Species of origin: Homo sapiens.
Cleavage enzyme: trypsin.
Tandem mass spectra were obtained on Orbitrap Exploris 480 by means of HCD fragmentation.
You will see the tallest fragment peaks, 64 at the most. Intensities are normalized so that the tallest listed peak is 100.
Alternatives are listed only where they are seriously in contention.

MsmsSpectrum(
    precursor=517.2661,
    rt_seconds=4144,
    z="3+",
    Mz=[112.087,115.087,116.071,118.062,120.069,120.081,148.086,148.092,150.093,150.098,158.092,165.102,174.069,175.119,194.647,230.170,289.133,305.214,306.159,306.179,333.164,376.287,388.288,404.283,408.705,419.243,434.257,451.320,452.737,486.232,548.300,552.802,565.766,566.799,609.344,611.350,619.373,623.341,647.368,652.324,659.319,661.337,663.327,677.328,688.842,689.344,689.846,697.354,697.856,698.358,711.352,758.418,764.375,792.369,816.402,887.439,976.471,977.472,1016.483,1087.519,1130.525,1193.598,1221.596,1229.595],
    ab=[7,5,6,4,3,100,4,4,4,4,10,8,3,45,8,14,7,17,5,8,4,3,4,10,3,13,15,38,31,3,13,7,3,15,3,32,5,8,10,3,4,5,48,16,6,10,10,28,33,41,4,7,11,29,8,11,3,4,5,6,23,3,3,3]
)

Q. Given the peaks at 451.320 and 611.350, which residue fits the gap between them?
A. A gap of 160.030 fits cysteine (C) with carbamidomethylation, residue mass 160.031.

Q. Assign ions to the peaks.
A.
y1 +K(tmtpro)	451.320
y2 +C(cam)	611.350
y2++	306.179
y3 +F	758.418
b1 +(tmtpro)-E	434.257
b2 +N	548.300
b3 +D	663.327
b4 +E	792.369
a4	764.375
imm F	120.081
intact tag	305.214

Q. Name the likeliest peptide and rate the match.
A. (tmtpro)-ENDEFC(cam)K(tmtpro)
Assignment confidence: 0.99

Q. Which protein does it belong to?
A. Sorbitol dehydrogenase (SORD, Q00796), residues 101 to 107.

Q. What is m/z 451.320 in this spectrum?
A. m/z 451.320 is y1: the last residue (K), charge 1+.

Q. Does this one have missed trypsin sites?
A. It has none.